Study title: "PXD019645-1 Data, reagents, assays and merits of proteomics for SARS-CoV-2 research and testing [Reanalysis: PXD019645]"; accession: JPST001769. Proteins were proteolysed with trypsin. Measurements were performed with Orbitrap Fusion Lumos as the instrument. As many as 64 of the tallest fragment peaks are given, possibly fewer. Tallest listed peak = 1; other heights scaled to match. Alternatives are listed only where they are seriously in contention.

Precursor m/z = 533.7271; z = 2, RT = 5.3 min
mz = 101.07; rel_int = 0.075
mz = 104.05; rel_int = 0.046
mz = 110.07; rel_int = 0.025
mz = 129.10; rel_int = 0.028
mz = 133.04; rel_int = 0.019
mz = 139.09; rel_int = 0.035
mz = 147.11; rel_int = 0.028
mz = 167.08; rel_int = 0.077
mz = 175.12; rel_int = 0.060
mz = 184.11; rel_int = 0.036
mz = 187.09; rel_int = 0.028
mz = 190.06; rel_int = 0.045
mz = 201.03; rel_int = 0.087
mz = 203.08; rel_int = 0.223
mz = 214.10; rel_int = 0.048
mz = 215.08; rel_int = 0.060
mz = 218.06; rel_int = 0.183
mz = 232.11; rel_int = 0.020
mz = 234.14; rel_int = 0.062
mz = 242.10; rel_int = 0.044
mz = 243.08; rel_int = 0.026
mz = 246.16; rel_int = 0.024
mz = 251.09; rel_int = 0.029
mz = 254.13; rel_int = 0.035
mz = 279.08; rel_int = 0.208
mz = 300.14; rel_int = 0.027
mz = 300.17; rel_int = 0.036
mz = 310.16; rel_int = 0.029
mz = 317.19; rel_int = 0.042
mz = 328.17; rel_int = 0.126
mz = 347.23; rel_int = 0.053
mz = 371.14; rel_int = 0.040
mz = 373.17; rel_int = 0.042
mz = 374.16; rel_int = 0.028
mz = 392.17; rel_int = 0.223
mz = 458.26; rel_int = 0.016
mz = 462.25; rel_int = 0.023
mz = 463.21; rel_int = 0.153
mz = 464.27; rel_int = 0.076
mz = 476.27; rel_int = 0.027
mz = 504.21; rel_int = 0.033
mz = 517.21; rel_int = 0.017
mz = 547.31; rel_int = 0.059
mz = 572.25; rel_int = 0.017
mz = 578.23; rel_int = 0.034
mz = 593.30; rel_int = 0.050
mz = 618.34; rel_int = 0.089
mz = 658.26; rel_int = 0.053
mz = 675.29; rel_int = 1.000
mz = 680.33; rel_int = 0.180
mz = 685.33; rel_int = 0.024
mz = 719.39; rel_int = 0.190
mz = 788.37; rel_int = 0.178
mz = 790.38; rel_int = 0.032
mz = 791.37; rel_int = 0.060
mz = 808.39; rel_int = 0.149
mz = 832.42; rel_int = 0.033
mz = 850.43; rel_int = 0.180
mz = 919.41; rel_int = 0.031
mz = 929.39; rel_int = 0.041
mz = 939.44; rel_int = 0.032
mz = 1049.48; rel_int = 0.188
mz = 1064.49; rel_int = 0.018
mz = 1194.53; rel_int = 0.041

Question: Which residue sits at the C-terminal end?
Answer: The residue is arginine (R).

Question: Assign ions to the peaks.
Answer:
175.12 → y1
463.21 → y3
578.23 → y4
675.29 → y5
788.37 → y6
919.41 → y7
279.08 → b2
392.17 → b3
658.26 → y5-NH3
215.08 → b2-CH4SO
328.17 → b3-CH4SO
251.09 → a2
101.07 → imm(Q)
104.05 → imm(M)
133.04 → imm(C(cam))

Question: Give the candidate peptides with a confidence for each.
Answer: M[+15.9949]MIPDC[+57.0215]QR, probability 90%; alternatively MM[+15.9949]IPDC[+57.0215]QR, probability 5%
Same sequence; the site is what is uncertain.